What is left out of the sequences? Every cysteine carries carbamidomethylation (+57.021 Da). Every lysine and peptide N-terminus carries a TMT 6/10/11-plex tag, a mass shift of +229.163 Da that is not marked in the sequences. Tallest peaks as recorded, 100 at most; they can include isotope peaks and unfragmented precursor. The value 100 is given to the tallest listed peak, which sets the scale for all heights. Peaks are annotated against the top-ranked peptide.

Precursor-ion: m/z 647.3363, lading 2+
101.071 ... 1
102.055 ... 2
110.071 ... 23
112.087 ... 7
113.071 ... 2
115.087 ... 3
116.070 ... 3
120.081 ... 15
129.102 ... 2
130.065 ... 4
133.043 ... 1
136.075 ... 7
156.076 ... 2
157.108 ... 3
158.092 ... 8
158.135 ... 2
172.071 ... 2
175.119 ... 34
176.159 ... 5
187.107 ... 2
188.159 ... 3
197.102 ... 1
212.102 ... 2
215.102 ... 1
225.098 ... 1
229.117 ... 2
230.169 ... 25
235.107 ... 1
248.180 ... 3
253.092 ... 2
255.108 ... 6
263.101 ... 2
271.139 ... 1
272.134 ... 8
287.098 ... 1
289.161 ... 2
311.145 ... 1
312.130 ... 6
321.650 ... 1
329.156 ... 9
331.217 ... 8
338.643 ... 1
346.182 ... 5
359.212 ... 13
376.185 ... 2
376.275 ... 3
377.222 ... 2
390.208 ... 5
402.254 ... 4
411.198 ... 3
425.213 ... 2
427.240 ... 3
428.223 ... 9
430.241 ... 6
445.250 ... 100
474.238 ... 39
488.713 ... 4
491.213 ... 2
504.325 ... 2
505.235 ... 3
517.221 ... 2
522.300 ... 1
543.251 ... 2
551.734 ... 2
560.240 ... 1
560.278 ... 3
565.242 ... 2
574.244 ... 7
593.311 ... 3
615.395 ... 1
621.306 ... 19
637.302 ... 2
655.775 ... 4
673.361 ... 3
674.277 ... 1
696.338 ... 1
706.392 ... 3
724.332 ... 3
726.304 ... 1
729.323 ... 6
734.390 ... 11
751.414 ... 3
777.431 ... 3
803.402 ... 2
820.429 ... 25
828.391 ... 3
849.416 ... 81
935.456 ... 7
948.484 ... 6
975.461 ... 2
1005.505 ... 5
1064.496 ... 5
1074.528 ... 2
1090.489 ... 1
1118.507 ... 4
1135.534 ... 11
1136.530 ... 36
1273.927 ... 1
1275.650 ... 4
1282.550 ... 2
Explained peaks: 102.055: imm(E) | 112.087: imm(R-NH3) | 120.081: imm(F) | 157.108: y(1)-H2O+ | 158.092: y(1)-NH3+ | 172.071: int. GN | 175.119: y(1)+ | 187.107: int. DV-CO | 215.102: int. DV | 229.117: int. LD | 230.169: intact tag | 235.107: int. DF-CO | 263.101: int. DF | 271.139: int. VGN | 272.134: y(2)-NH3+ | 289.161: y(2)+ | 329.156: y(3)-NH3+ | 331.217: a(1)+ | 346.182: y(3)+ | 359.212: b(1)+ | 376.185: int. DFL | 427.240: y(4)-H2O+ | 428.223: y(4)-NH3+ | 445.250: y(4)+ | 474.238: b(2)+ | 491.213: int. DFLD | 543.251: y(5)-NH3+ | 560.278: y(5)+ | 593.311: a(3)+ | 621.306: b(3)+ | 673.361: y(6)+ | 706.392: a(4)+ | 734.390: b(4)+ | 803.402: y(7)-NH3+ | 820.429: y(7)+ | 849.416: b(5)+ | 935.456: y(8)+ | 948.484: b(6)+ | 1005.505: b(7)+
Best hit: EDFLDVGNR - 99%
Monoisotopic mass: 1292.6564 Da
Error: +1.3 ppm
From protein: Poly [ADP-ribose] polymerase (NEMVEDRAFT_v1g161451, A7RQ13)
Protein positions: 326-334
Species: Nematostella vectensis
Neutral mass: 1292.658 Da

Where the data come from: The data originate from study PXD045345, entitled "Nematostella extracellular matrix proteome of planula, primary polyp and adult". Origin (species): Nematostella vectensis. Sample details: material: decellularized mesoglea (extracellular matrix). The digesting enzyme was trypsin. The mass spectrometer was Q Exactive.